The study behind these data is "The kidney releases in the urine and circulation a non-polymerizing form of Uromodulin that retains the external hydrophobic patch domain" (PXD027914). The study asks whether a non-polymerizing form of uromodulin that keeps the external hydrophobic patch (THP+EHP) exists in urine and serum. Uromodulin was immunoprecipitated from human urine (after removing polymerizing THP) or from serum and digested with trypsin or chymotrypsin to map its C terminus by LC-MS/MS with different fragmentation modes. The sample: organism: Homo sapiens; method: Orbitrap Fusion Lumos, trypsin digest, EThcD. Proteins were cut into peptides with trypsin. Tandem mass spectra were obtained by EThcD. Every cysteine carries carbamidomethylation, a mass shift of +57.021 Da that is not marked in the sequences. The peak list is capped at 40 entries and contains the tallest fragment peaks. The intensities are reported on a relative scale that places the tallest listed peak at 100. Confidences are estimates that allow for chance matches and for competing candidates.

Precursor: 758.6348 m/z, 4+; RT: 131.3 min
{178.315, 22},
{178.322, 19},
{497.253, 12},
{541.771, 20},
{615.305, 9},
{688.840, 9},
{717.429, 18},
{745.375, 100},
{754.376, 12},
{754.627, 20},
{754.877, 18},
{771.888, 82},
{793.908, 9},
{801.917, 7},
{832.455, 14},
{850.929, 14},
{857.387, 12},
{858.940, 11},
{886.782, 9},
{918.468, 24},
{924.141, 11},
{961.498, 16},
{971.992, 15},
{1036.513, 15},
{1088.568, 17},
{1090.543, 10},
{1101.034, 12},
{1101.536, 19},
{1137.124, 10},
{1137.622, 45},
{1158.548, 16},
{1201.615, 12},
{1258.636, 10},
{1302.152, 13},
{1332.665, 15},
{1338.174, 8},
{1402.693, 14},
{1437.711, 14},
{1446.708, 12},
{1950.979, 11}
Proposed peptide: FDIPVKDEELENLPFFKPEPNSAEAR (confident, 99%)
Mods: none
Formula: C138H207N33O44
Precursor error: +4.2 ppm
Matched intensity: 81%
Backbone bonds with an ion: 16 of 25
Order taken from the database: F1-D2, I3-K6, L10-E11, K17-P18, E19-P20, A23-A25
Fragment ions: 745.375 is y13²⁺; 497.253 is y13³⁺; 801.917 is y14²⁺ +L; 858.940 is y15²⁺ +N; 857.387 is z8; 541.771 is z10²⁺ +KP; 615.305 is z11²⁺ +F; 688.840 is z12²⁺ +F; 793.908 is z14²⁺ +LP; 850.929 is z15²⁺ +N; 971.992 is z17²⁺ +LE; 1036.513 is z18²⁺ +E; 1101.034 is z19²⁺ +E; 1158.548 is z20²⁺ +D; 918.468 is z24³⁺; 771.888 is b13²⁺; 717.429 is c6; 832.455 is c7 +D; 961.498 is c8 +E; 1090.543 is c9 +E; 1332.665 is c11 +LE; 1446.708 is c12 +N; 1950.979 is c16; 1088.568 is c18²⁺ +KP; 1201.615 is c20²⁺ +EP; 1258.636 is c21²⁺ +N; 1302.152 is c22²⁺ +S; 1437.711 is c25²⁺ +AEA; 754.376 is p-NH3⁴⁺; 754.627 is p-NH3⁴⁺ 13C; 754.877 is p-NH3⁴⁺ 13C2; 1101.536 is z19²⁺ 13C